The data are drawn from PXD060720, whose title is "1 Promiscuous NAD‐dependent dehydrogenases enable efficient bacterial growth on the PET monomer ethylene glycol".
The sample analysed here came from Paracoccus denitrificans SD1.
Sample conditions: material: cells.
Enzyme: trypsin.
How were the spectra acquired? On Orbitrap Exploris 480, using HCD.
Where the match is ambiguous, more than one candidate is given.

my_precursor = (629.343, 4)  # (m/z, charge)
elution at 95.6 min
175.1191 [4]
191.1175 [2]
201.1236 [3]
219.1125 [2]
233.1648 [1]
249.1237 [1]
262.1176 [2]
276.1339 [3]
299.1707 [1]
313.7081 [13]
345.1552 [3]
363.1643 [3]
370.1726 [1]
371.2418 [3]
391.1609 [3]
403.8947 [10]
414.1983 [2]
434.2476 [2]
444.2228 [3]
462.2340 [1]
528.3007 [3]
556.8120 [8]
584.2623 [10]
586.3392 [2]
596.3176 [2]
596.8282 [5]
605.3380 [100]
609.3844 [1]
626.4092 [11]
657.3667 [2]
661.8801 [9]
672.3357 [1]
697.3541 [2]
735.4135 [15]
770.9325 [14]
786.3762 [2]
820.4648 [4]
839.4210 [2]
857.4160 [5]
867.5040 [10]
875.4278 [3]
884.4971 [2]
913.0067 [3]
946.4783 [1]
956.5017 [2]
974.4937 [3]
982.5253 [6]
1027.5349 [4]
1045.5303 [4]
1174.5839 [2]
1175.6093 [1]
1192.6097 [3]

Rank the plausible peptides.
GGFTVDLGGAVAFLPGSQVDVRPVR, firm, 99%

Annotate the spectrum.
y1 at 175.1191, y3 at 371.2418, y5 at 626.4092, y5²⁺ at 313.7081, y9²⁺ at 528.3007, y10²⁺ at 556.8120, y11²⁺ at 605.3380, y11³⁺ at 403.8947, y12²⁺ at 661.8801, y13²⁺ at 735.4135, y14²⁺ at 770.9325, y15²⁺ at 820.4648, y17²⁺ at 884.4971, y18²⁺ at 913.0067, b3 at 262.1176, b4 at 363.1643, b5 at 462.2340, b10 at 875.4278, b11 at 974.4937, b12 at 1045.5303, y5-NH3 at 609.3844, y11-NH3²⁺ at 596.8282, b4-H2O at 345.1552, b5-H2O at 444.2228, b7-H2O at 672.3357, b9-H2O at 786.3762, b10-H2O at 857.4160, b13-H2O at 1174.5839, internal-AF-CO at 191.1175, internal-TV at 201.1236, internal-AF at 219.1125, internal-FT at 249.1237, internal-LGGA at 299.1707, internal-PGSQ at 370.1726

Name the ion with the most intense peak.
Ion: y11²⁺. m/z: 605.3380. Corresponds to the last 11 residues (PGSQVDVRPVR), charge 2+.

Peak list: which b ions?
b3, b4, b5, b10, b11 and b12.

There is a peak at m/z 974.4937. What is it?
Identity of m/z 974.4937: b11 - the first 11 residues (GGFTVDLGGAV), charge 1+.